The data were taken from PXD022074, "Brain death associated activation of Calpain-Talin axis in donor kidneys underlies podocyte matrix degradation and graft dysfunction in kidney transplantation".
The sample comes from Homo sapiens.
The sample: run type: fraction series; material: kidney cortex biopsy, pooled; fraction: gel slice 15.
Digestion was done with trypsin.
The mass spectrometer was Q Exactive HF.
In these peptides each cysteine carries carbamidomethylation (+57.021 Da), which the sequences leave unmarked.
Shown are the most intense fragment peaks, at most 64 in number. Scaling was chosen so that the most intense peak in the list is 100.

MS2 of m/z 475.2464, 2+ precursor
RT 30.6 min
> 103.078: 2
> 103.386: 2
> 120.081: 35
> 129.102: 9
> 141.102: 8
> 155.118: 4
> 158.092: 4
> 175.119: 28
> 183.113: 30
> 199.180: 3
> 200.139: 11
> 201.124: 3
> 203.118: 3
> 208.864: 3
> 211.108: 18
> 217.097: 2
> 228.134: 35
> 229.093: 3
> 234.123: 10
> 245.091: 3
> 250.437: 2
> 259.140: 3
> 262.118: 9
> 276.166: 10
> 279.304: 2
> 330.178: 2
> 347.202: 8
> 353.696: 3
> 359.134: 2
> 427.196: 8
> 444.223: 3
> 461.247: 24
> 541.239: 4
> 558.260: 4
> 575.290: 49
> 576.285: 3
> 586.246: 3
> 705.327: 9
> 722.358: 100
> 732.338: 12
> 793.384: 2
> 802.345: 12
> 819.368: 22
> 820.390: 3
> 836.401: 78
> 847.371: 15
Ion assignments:
imm F	120.081
y1-NH3	158.092
y1	175.119
a2	200.139
b2-NH3	211.108
b2	228.134
internal NN	229.093
internal NF-CO	234.123
y2-NH3	259.140
internal NF	262.118
y2	276.166
y3-NH3	330.178
y3	347.202
y4-NH3	444.223
y4	461.247
y5-NH3	558.260
y5	575.290
y6-NH3	705.327
y6	722.358
y7-NH3	819.368
y7	836.401
Suggested sequence: INFNNATR
P(correct): 0.99
Elemental formula: C40H64N14O13 | Cleavages seen: 7 of 7 | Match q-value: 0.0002 | Measured neutral mass: 948.478 Da | Residues whose order the peaks leave open: none